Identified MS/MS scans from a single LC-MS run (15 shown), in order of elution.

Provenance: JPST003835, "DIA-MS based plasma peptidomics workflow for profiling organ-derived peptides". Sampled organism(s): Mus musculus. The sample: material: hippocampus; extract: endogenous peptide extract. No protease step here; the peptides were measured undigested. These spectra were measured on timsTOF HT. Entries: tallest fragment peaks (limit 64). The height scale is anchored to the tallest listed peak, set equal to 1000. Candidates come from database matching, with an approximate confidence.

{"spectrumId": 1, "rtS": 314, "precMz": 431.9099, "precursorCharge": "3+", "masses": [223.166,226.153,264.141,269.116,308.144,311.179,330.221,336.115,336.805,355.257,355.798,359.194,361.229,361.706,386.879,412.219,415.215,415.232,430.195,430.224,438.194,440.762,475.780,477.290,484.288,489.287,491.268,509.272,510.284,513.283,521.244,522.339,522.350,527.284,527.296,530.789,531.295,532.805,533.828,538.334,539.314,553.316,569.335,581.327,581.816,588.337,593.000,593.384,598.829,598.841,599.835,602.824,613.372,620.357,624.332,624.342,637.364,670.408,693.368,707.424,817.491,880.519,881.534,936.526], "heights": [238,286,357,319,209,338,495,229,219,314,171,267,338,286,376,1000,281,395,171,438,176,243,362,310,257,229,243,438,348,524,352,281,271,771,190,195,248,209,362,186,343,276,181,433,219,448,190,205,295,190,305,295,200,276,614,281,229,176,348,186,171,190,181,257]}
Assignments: [(359.194, "y3"), (430.224, "y4"), (527.284, "y5"), (264.141, "y5++"), (624.332, "y6"), (880.519, "y8"), (440.762, "y8++"), (489.287, "y9++"), (532.805, "y10++"), (412.219, "y4-H2O"), (509.272, "y5-H2O"), (581.327, "b11-NH3++")]
Proposed sequence: TQSPKKPPAKDP
P(correct): 99%
Formula: C57H96N16O18
Bond coverage: 7 of 11
Source protein: Clathrin coat assembly protein AP180 (Snap91, Q61548)
Observed mass: 1292.708 Da

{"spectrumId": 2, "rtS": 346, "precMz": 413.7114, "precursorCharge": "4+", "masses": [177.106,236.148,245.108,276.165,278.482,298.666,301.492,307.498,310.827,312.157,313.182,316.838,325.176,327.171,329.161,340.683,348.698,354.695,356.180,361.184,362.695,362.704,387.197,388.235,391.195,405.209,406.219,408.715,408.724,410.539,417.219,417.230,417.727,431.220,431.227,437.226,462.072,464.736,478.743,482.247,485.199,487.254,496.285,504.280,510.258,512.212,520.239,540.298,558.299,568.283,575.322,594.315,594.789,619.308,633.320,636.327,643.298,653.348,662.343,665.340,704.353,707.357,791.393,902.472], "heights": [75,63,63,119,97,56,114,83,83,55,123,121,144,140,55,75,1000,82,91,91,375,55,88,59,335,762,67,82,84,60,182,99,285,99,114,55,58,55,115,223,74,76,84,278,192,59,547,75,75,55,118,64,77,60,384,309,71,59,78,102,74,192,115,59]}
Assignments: [(405.209, "y3"), (520.239, "y4"), (633.320, "y5"), (704.353, "y6"), (791.393, "y7"), (464.736, "y8++"), (298.666, "b5++"), (653.348, "b6"), (362.695, "b7++"), (431.227, "b8++"), (510.258, "b10++"), (387.197, "y3-H2O"), (568.283, "y11-H2O++"), (177.106, "b3-NH3++"), (482.247, "b4-NH3"), (636.327, "b6-NH3"), (707.357, "b7-NH3"), (558.299, "b11-NH3++")]
Proposed sequence: RGREPGAHSALDTRE
P(correct): 99%
Formula: C66H110N26O24
Bond coverage: 8 of 14
Source protein: Secretogranin-1 (Chgb, P16014)
Observed mass: 1650.816 Da

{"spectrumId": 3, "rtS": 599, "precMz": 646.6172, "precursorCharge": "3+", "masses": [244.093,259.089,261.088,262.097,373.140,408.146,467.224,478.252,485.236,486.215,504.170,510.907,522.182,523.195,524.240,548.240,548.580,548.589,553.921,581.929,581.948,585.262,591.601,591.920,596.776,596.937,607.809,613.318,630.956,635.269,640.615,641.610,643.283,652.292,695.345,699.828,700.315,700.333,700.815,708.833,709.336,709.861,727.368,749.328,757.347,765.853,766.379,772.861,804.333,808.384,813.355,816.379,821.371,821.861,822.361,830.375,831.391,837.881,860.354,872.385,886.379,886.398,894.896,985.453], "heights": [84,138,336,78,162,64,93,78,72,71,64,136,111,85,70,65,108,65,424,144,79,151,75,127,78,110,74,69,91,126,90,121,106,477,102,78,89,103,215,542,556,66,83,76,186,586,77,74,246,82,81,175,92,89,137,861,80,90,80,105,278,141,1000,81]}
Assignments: [(408.146, "y3"), (522.182, "y4"), (635.269, "y5"), (804.333, "b7"), (652.292, "b11++"), (708.833, "b12++"), (765.853, "b13++"), (830.375, "b14++"), (894.896, "b15++"), (261.088, "y2-H2O"), (504.170, "y4-H2O"), (643.283, "b11-H2O++"), (699.828, "b12-H2O++"), (700.315, "b12-NH3++"), (757.347, "b13-NH3++"), (821.371, "b14-H2O++"), (821.861, "b14-NH3++"), (886.379, "b15-NH3++"), (640.615, "prec-H2O+++"), (244.093, "internal EN"), (259.089, "internal EE"), (485.236, "internal NEQI"), (486.215, "internal INEE"), (700.333, "b12-H2O++ 13C"), (709.336, "b12++ 13C"), (822.361, "b14-NH3++ 13C")]
Proposed sequence: DSKENTEKNEQINEEM
P(correct): 90%
Formula: C76H124N22O35S
Bond coverage: 6 of 15
Source protein: Secretogranin-2 (Scg2, Q03517)
Observed mass: 1936.830 Da

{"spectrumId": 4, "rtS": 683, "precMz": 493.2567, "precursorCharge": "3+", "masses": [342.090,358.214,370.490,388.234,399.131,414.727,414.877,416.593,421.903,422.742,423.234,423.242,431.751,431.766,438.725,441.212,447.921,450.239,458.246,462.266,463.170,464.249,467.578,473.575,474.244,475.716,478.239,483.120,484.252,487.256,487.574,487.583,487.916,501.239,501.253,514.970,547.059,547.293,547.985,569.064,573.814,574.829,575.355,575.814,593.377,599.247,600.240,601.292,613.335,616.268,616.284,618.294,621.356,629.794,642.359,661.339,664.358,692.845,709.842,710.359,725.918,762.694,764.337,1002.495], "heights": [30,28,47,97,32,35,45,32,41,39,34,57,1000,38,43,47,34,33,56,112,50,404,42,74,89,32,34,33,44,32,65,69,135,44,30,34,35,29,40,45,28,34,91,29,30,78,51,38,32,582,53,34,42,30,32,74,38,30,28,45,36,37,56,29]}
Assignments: [(462.266, "y4"), (575.355, "y5"), (431.751, "y7++"), (661.339, "y11++"), (501.239, "b4"), (616.268, "b5"), (422.742, "y7-H2O++"), (423.234, "y7-NH3++"), (599.247, "b5-NH3"), (487.256, "prec-H2O+++"), (487.583, "prec-NH3+++")]
Proposed sequence: RQSEDMRILSRS
P(correct): 90%
Formula: C58H104N22O21S
Bond coverage: 5 of 11
Observed mass: 1476.748 Da

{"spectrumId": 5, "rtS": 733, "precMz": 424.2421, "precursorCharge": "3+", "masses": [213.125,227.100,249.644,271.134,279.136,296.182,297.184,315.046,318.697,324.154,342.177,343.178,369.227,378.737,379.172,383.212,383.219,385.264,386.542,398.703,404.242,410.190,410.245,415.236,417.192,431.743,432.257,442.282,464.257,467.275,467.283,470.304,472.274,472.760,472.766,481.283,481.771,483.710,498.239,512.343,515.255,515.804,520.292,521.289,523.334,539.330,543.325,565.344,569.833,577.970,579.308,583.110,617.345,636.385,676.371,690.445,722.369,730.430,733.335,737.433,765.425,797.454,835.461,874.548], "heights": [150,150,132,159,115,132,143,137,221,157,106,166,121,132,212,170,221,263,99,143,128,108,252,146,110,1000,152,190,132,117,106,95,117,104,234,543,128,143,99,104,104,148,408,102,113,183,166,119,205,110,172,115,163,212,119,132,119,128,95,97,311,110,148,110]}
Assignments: [(213.125, "y2"), (442.282, "b4"), (539.330, "b5"), (636.385, "b6"), (318.697, "b6++"), (765.425, "b7"), (383.219, "b7++"), (431.743, "b8++"), (481.283, "b9++"), (617.345, "y6-H2O"), (472.274, "b9-H2O++"), (472.766, "b9-NH3++"), (521.289, "b10-NH3++"), (737.433, "a7")]
Proposed sequence: KKNAPPEPVPPP
P(correct): 99%
Formula: C59H95N15O16
Bond coverage: 7 of 11
Source protein: Neurosecretory protein VGF (Vgf, Q0VGU4)
Observed mass: 1269.704 Da

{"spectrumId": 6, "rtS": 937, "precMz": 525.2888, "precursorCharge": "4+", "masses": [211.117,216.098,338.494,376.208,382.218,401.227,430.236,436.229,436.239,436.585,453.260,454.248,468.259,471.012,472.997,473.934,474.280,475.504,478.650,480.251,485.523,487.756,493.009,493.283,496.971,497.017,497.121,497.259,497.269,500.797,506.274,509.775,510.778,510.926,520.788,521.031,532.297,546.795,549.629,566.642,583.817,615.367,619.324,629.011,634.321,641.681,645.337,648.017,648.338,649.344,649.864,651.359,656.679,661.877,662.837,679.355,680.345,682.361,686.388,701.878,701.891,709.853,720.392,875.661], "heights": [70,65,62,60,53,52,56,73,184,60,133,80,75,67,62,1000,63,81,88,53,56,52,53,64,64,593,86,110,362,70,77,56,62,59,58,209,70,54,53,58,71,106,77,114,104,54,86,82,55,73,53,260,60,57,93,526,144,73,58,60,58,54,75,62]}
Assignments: [(583.817, "y11++"), (661.877, "y12++"), (473.934, "y13+++"), (629.011, "y18+++"), (648.017, "y19+++"), (382.218, "b4"), (453.260, "b5"), (679.355, "b7"), (619.324, "b12++"), (662.837, "b13++"), (615.367, "y5-NH3"), (686.388, "y6-NH3"), (701.878, "y13-NH3++"), (436.229, "b5-NH3"), (532.297, "b6-H2O"), (651.359, "a7"), (520.788, "prec-H2O++++"), (521.031, "prec-NH3++++")]
Proposed sequence: RGPAAPEPRSAFSAARTRSL
P(correct): 90%
Formula: C89H148N32O27
Bond coverage: 9 of 19
Source protein: Complement C1q tumor necrosis factor-related protein 4 (C1qtnf4, Q8R066)
Observed mass: 2097.126 Da

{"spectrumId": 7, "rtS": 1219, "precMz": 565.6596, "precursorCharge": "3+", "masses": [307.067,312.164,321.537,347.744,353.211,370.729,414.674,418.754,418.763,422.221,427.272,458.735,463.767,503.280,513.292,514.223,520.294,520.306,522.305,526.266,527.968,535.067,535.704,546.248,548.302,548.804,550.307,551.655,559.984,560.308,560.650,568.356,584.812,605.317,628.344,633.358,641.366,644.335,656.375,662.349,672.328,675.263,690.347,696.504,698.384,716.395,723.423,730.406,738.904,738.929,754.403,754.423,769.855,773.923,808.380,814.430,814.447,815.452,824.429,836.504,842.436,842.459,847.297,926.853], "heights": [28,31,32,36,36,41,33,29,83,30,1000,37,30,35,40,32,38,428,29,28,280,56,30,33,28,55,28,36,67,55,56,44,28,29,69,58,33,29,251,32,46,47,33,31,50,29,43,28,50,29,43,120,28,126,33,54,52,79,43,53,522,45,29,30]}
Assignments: [(427.272, "y8++"), (520.306, "y10++"), (628.344, "y12++"), (656.375, "b6"), (842.436, "b8"), (548.302, "b10++"), (418.763, "y8-NH3++"), (754.423, "y14-NH3++"), (824.429, "b8-H2O"), (773.923, "b15-NH3++"), (814.447, "a8"), (559.984, "prec-NH3+++")]
Proposed sequence: AVLRTDGEPRARLGAL
P(correct): 90%
Formula: C72H127N25O22
Bond coverage: 4 of 15
Source protein: Cholecystokinin (Cck, P09240)
Observed mass: 1693.957 Da

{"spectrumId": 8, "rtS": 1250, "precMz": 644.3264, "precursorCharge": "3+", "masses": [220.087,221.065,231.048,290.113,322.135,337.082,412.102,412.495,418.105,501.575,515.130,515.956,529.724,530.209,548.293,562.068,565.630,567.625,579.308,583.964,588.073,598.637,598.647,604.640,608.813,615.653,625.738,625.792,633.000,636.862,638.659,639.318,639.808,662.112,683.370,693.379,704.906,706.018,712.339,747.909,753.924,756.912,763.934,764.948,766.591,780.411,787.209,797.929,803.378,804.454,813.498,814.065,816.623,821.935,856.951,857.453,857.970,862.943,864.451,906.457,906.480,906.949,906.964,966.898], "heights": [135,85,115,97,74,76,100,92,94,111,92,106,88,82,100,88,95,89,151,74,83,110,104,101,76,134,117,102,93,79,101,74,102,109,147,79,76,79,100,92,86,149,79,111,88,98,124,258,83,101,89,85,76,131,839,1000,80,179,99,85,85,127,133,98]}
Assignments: [(683.370, "y13++"), (756.912, "y14++"), (856.951, "y16++"), (906.480, "b8"), (862.943, "b16++"), (906.457, "b17++"), (747.909, "y14-H2O++"), (638.659, "prec-NH3+++"), (857.453, "y16++ 13C"), (906.964, "b17++ 13C")]
Proposed sequence: SMAEFLKVKGEKSGTMST
P(correct): 90%
Formula: C82H139N21O28S2
Bond coverage: 6 of 17
Source protein: U4/U6 small nuclear ribonucleoprotein Prp31 (Prpf31, Q8CCF0)
Observed mass: 1929.957 Da

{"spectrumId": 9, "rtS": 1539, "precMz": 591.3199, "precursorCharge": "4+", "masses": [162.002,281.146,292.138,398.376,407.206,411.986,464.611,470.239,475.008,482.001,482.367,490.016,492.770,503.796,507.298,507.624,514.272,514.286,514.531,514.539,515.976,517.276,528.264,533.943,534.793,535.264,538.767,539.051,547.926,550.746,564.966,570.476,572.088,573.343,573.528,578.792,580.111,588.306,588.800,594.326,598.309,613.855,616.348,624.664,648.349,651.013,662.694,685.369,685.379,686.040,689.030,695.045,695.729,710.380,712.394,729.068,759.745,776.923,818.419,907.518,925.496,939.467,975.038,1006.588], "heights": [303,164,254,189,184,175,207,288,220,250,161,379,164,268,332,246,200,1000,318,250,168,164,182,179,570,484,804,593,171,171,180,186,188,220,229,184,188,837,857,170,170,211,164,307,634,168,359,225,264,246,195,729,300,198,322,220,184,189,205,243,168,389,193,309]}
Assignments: [(281.146, "y2"), (594.326, "y9++"), (712.394, "y11++"), (407.206, "b4"), (535.264, "b5"), (648.349, "b6"), (939.467, "b8"), (470.239, "b8++"), (538.767, "b9++"), (588.306, "b10++"), (624.664, "b15+++")]
Proposed sequence: PHATQLYQHVPEKRWPIVY
P(correct): 90%
Formula: C112H164N30O27
Bond coverage: 8 of 18
Source protein: Histone deacetylase 11 (Hdac11, Q91WA3)
Observed mass: 2361.250 Da

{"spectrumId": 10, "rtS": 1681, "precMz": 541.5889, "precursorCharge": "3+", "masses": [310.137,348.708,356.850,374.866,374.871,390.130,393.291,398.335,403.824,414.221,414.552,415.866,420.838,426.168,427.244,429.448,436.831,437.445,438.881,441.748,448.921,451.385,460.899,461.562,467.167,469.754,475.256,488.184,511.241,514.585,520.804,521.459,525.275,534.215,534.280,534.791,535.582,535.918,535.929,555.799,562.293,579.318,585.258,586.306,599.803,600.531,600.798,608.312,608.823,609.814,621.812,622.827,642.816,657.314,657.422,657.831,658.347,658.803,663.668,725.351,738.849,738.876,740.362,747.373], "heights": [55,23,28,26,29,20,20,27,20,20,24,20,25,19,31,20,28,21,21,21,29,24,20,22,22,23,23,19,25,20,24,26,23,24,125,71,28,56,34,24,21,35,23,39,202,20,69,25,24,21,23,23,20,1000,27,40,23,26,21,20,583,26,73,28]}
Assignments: [(310.137, "y2"), (534.280, "b8++"), (599.803, "b9++"), (657.314, "b10++"), (738.849, "b11++"), (525.275, "b8-H2O++"), (535.582, "prec-H2O+++"), (535.918, "prec-NH3+++")]
Proposed sequence: RVGRPEWWMDYQ
P(correct): 90%
Formula: C74H103N21O19S
Bond coverage: 4 of 11
Source protein: Proenkephalin-A (Penk, P22005)
Observed mass: 1621.745 Da

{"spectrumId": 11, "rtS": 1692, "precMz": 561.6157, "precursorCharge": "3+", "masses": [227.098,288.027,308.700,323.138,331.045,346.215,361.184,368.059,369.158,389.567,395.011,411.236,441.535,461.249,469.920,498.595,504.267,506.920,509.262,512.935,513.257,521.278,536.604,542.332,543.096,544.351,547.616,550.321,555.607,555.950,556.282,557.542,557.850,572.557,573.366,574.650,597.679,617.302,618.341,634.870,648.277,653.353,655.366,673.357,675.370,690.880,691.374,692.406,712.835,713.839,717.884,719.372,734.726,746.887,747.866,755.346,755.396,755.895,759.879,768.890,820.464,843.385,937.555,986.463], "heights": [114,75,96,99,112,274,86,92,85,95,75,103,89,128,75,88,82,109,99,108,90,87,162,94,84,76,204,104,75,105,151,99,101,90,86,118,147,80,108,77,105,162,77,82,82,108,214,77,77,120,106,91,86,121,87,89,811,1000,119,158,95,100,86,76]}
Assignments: [(544.351, "y5"), (346.215, "y6++"), (820.464, "y7"), (690.880, "y11++"), (755.396, "y12++"), (768.890, "b11++"), (746.887, "y12-NH3++"), (759.879, "b11-H2O++"), (555.607, "prec-H2O+++"), (555.950, "prec-NH3+++"), (556.282, "prec-NH3+++ 13C"), (755.895, "y12++ 13C")]
Proposed sequence: [+42.0106]-MEFRQEEFRKLAG
P(correct): 99%
Formula: C74H115N21O22S
Bond coverage: 6 of 12
Source protein: Vesicular glutamate transporter 1 (Slc17a7, Q3TXX4)
Observed mass: 1681.825 Da

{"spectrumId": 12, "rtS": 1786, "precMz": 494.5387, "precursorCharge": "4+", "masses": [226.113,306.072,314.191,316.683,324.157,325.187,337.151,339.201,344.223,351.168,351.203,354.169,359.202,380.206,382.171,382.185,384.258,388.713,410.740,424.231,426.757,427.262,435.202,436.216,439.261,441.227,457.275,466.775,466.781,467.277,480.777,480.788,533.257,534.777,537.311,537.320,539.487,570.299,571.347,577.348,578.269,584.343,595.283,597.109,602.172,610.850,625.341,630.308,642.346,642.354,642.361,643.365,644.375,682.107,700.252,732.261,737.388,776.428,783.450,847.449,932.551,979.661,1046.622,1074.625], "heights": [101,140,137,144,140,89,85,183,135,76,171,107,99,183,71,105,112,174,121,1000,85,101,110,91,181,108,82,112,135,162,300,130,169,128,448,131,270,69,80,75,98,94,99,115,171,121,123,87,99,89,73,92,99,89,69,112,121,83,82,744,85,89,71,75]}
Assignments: [(457.275, "y4"), (642.354, "y6"), (776.428, "b7"), (388.713, "b7++"), (847.449, "b8"), (424.231, "b8++"), (480.777, "b9++"), (537.311, "b10++"), (610.850, "b11++"), (625.341, "y6-NH3")]
Proposed sequence: IRHNPTGAILFLGQVNKP
P(correct): 90%
Formula: C90H147N27O23
Bond coverage: 7 of 17
Source protein: Glia-derived nexin (Serpine2, Q07235)
Observed mass: 1974.126 Da

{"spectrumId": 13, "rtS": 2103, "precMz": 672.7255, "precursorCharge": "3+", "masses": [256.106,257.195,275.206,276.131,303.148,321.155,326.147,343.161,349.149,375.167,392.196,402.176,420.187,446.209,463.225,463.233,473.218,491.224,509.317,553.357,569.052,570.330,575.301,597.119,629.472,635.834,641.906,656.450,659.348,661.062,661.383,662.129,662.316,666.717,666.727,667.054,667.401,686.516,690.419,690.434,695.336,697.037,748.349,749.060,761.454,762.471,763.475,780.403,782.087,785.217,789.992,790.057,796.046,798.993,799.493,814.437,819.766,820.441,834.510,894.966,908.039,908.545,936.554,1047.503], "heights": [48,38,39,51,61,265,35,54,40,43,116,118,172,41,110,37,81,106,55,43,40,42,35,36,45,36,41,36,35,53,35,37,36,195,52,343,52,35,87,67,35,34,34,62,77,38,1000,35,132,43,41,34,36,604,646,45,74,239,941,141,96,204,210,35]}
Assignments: [(275.206, "y2"), (763.475, "y12++"), (798.993, "y13++"), (834.510, "y14++"), (908.039, "y15++"), (936.554, "y16++"), (349.149, "b4"), (420.187, "b5"), (491.224, "b6"), (257.195, "y2-H2O"), (402.176, "b5-H2O"), (473.218, "b6-H2O"), (321.155, "a4"), (666.717, "prec-H2O+++"), (667.054, "prec-NH3+++"), (392.196, "internal PFF"), (463.233, "internal APFF"), (799.493, "y13++ 13C"), (908.545, "y15++ 13C")]
Proposed sequence: GSGFAAPFFIVRHQLLKK
P(correct): 90%
Formula: C97H150N26O21
Bond coverage: 6 of 17
Source protein: Cytochrome c oxidase subunit 7C, mitochondrial (Cox7c, P17665)
Observed mass: 2015.155 Da

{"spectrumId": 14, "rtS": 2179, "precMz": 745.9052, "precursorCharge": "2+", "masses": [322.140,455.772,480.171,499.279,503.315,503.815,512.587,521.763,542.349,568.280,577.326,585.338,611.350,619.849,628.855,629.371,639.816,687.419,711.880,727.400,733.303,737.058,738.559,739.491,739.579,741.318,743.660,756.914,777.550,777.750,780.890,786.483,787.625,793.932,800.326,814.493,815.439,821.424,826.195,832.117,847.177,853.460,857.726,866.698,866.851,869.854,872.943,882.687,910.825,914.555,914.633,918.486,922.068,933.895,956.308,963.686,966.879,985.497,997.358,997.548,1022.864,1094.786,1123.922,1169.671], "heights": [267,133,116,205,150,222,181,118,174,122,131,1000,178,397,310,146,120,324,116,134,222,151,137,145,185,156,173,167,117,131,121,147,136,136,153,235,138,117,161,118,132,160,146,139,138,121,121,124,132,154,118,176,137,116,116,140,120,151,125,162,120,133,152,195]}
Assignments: [(687.419, "y5"), (786.483, "y6"), (914.555, "y7"), (1169.671, "y10"), (585.338, "y10++"), (628.855, "y11++"), (322.140, "b3"), (619.849, "y11-H2O++"), (611.350, "internal PSAQVK")]
Proposed sequence: AYSPSAQVKWLLQ
P(correct): 90%
Formula: C70H107N17O19
Bond coverage: 5 of 12
Source protein: Ras and Rab interactor 1 (Rin1, Q921Q7)
Observed mass: 1489.796 Da

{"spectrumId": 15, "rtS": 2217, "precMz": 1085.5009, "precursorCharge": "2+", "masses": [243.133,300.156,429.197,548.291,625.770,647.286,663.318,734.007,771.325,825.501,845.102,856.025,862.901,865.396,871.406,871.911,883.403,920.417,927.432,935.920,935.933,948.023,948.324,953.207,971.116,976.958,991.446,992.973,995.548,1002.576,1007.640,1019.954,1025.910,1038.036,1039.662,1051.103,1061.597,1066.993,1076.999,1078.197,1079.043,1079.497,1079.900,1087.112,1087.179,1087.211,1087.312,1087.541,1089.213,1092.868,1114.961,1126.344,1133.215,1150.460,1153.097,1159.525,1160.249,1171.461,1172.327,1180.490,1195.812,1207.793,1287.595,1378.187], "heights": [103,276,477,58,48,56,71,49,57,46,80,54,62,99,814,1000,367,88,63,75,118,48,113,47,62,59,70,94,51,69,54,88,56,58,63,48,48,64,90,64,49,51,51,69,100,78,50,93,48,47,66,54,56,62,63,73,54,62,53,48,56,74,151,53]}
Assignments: [(548.291, "y4"), (663.318, "y5"), (920.417, "y7"), (991.446, "y8"), (1287.595, "y11"), (871.406, "y15++"), (935.933, "y16++"), (300.156, "b3"), (429.197, "b4"), (883.403, "b8"), (1019.954, "b18++"), (862.901, "y15-NH3++"), (927.432, "y16-NH3++"), (865.396, "b8-H2O"), (1076.999, "prec-NH3++"), (243.133, "internal LE"), (871.911, "y15++ 13C")]
Proposed sequence: DALEPEDLPQAAEQDEMRL
P(correct): 90%
Formula: C90H144N24O36S
Bond coverage: 8 of 18
Source protein: Somatostatin (Sst, P60041)
Observed mass: 2168.987 Da